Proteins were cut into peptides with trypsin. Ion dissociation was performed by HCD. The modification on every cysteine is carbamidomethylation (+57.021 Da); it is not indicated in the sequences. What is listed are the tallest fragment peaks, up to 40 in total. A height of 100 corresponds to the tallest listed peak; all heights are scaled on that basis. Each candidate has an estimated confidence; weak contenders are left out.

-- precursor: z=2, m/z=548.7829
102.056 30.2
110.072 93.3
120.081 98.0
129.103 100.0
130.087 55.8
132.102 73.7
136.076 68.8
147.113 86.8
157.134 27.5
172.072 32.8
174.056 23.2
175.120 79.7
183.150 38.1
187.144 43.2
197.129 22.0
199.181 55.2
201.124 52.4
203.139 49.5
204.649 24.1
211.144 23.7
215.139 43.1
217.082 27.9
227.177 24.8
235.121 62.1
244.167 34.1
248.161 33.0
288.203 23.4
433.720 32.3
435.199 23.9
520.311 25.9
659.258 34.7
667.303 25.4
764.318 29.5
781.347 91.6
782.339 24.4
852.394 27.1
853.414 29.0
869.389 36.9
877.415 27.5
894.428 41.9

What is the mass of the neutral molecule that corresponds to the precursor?
The expression (m/z − 1.00728) × 2 evaluates to 1095.551 Da.

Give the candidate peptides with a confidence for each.
NGGLGHMNIAL
Match probability: 99%

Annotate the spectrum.
mz,ion
132.102,y1
203.139,y2
172.072,b2
667.303,b7
781.347,b8
894.428,b9
764.318,b8-NH3
110.072,imm H

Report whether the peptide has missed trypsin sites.
No site was missed.

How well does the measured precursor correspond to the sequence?
By calculation the m/z is 548.7820, which means an error of +1.6 ppm.

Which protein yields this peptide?
Thioredoxin-dependent peroxide reductase, mitochondrial (PRDX3, P30048), residues 150 to 160.